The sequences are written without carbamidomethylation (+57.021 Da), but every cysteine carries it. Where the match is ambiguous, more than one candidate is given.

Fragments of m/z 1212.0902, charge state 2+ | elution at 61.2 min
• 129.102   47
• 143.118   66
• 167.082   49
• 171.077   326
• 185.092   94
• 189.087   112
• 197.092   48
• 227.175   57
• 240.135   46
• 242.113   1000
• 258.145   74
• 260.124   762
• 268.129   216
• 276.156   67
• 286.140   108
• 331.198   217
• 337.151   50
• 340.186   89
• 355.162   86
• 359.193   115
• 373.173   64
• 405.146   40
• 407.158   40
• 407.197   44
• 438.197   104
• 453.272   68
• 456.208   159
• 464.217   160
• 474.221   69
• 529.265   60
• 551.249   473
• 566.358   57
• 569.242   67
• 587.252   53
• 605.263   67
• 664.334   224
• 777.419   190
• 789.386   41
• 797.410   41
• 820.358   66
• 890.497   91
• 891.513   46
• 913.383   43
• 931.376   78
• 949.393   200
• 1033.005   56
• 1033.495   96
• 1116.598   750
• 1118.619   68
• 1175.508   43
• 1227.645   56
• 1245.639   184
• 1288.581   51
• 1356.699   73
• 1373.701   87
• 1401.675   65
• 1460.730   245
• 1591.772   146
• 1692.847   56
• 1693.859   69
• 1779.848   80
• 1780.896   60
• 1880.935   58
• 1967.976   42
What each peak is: 129.10 [y1-H2O] | 167.08 [internal-PS-H2O] | 171.08 [b2-H2O] | 185.09 [internal-PS] | 189.09 [b2] | 227.18 [internal-LL] | 242.11 [b3-H2O] | 258.15 [y2-H2O] | 260.12 [b3] | 268.13 [internal-PST-H2O] | 276.16 [y2] | 286.14 [internal-PST] | 331.20 [a4] | 337.15 [internal-QEP-H2O] | 340.19 [internal-PEL] | 355.16 [internal-QEP] | 359.19 [b4] | 373.17 [internal-PSTS] | 405.15 [internal-SGME] | 407.16 [internal-STMS] | 407.20 [y3] | 453.27 [internal-PELL] | 464.22 [y4] | 474.22 [internal-PSTST] | 551.25 [y5] | 566.36 [internal-PELLI] | 605.26 [internal-PSTSTM] | 664.33 [y6] | 777.42 [y7] | 890.50 [y8] | 1033.01 [y19++] | 1116.60 [y10] | 1245.64 [y11] | 1373.70 [y12] | 1460.73 [y13] | 1591.77 [y14] | 1779.85 [y16]
Interpretation: TSAVPSTSTMSQEPELLISGMEK
Reliability: 99%
Modifications: none | Chemical formula: C101H171N25O39S2 | Calculated monoisotopic mass: 2422.1607 Da | Cleavages seen: 16 of 22 | Source protein: Stimulator of interferon genes protein (STING1, Q86WV6) | Residues: 348-370 | Taxon: Homo sapiens | Precursor neutral mass: 2422.166 Da | Residues the ladder does not order: T1-S2, P5-T7, S8-T9, P14-E15, E22-K23

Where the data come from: This one is from Homo sapiens. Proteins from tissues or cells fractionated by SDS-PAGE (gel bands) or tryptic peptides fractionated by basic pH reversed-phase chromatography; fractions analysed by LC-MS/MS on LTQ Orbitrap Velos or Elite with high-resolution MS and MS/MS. Sample details: clinical group: histologically normal; time: adult; material: monocytes; extract: basic reversed-phase peptide fractionation; method: basic reversed-phase fractionation, LTQ Orbitrap Elite; fraction: 07. Digestion of the proteins employed trypsin. Spectra were acquired by HCD fragmentation.